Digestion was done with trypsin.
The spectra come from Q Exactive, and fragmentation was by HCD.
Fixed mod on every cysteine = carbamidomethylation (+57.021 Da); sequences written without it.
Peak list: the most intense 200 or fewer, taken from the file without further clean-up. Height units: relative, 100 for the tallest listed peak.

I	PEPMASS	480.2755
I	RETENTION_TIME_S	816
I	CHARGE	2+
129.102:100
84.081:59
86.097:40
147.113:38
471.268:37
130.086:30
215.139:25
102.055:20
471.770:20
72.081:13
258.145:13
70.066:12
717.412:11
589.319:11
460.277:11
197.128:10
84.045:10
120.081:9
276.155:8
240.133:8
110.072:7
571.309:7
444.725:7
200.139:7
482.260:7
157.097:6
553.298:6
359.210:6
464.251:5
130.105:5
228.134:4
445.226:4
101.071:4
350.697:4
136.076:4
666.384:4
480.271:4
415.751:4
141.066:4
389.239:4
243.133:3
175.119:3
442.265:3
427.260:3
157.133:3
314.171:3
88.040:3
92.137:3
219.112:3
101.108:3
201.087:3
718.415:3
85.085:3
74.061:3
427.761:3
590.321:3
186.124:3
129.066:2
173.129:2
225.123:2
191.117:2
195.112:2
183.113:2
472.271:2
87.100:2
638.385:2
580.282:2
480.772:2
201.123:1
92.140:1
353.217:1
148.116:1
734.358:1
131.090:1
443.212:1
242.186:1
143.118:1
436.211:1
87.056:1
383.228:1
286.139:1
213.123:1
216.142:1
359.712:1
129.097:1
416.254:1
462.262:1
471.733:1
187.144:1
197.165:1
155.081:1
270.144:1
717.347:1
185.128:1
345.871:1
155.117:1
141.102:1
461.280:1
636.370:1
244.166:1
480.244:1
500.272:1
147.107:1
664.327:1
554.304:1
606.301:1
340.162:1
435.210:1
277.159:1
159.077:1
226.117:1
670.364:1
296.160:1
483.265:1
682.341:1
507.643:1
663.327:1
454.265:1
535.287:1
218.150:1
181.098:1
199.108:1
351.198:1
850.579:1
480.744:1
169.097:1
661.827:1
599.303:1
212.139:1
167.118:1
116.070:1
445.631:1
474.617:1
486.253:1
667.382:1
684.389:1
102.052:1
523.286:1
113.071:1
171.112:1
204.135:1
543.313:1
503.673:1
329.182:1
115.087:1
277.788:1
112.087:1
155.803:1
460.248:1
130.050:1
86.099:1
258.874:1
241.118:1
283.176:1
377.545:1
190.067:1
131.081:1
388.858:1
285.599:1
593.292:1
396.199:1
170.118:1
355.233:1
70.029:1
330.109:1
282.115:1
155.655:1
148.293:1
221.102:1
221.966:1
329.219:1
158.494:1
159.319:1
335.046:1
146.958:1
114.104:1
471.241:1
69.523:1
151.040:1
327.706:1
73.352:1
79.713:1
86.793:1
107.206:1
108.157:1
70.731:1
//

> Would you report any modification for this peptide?
None to report.

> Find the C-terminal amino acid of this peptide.
Lysine, written K.

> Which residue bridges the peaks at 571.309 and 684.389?
It works out to 113.080, which fits leucine or isoleucine (L/I) (residue mass 113.084).

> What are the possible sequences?
ELKEALEK
Estimated probability: 99%

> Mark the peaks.
84.045 [immonium E-H2O]; 84.081 [immonium K-NH3]; 85.085 [immonium K-NH3 isotope]; 86.097 [immonium L/I]; 101.108 [immonium K]; 102.055 [a1]; 129.102 [y1-H2O]; 130.086 [y1-NH3]; 130.105 [y1-H2O isotope]; 131.090 [y1-NH3 isotope]; 147.113 [y1]; 148.116 [y1 isotope]; 157.133 [int AL-CO]; 185.128 [int AL]; 201.087 [int EA]; 215.139 [a2]; 216.142 [a2 isotope]; 225.123 [b2-H2O]; 242.186 [int LK]; 243.133 [b2]; 258.145 [y2-H2O]; 276.155 [y2]; 277.159 [y2 isotope]; 296.160 [int EAL-H2O]; 314.171 [int EAL]; 329.182 [int KEA]; 350.697 [y6-NH3++]; 351.198 [y6-NH3++ isotope]; 353.217 [b3-H2O]; 359.210 [y6++]; 359.712 [y6++ isotope]; 389.239 [y3]; 415.751 [y7++]; 416.254 [y7++ isotope]; 442.265 [y4-H2O]; 443.212 [int EALE]; 460.277 [y4]; 461.280 [y4 isotope]; 471.268 [precursor-H2O++]; 471.770 [precursor-H2O++ isotope]; 472.271 [precursor-H2O++ 2nd isotope]; 480.271 [precursor++]; 480.772 [precursor++ isotope]; 482.260 [b4-H2O]; 483.265 [b4-H2O isotope]; 500.272 [b4]; 543.313 [a5]; 553.298 [b5-H2O]; 554.304 [b5-H2O isotope]; 571.309 [b5]; 589.319 [y5]; 590.321 [y5 isotope]; 666.384 [b6-H2O]; 667.382 [b6-H2O isotope]; 684.389 [b6]; 717.412 [y6]; 718.415 [y6 isotope]

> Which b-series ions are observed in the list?
b2, b4, b5 and b6.

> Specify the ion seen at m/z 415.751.
The m/z 415.751 peak is y7++, meaning the last 7 residues (LKEALEK), charge 2+.

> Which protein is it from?
Bifunctional protein GlmU (glmU_2, C7G8C7), residues 180 to 187.